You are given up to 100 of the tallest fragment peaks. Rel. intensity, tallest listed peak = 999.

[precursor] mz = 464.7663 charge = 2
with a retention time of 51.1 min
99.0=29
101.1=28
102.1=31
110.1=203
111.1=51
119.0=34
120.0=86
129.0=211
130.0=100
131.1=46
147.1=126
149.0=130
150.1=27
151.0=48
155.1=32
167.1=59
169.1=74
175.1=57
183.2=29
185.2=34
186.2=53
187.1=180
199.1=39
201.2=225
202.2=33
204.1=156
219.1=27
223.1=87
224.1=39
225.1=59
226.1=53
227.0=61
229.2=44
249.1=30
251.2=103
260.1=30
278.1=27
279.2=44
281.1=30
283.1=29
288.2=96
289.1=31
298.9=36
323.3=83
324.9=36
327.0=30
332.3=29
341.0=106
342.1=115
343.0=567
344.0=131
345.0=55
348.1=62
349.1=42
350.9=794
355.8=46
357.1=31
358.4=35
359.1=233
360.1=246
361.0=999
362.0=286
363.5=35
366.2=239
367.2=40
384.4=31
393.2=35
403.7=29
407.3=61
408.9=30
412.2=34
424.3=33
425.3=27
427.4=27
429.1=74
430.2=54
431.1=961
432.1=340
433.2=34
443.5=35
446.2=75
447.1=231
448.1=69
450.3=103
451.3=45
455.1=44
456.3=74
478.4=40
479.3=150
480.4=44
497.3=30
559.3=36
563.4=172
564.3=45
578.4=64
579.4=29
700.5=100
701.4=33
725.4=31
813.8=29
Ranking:
1. DLHLVFGK: 99%
Modified residues: none
Elemental formula: C44H69N11O11
Monoisotopic mass: 927.5178 Da
Precursor mass error: +0.3 ppm
Share of listed intensity explained: 31%
Peptide ends: one end was not made by the enzyme
Peak identities: 110.1 H immonium; 120.0 F immonium; 129.0 y1-H2O; 147.1 y1; 186.2 y2-H2O; 187.1 y2-NH3; 201.2 a2; 204.1 y2; 229.2 b2; 348.1 b3-H2O; 350.9 y6²⁺; 366.2 b3; 367.2 b3 13C; 450.3 y4; 479.3 b4; 480.4 b4 13C; 563.4 y5; 564.3 y5 13C; 578.4 b5; 579.4 b5 13C; 700.5 y6; 701.4 y6 13C; 725.4 b6

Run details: Conditions of this sample: organism: Ruminiclostridium cellulolyticum + Desulfovibrio vulgaris + Methanospirillum hungatei + Methanosaeta concilii; strain: H10 + Hildenborough + JF-1 + GP6; material: cells (quad-culture cell pellet); medium: modified VM medium with 10 g/L cellulose. Proteolytic enzyme: trypsin. These are HCD spectra acquired on LTQ Orbitrap Elite. Low-resolution MS/MS; allow 0.5 m/z on fragment masses.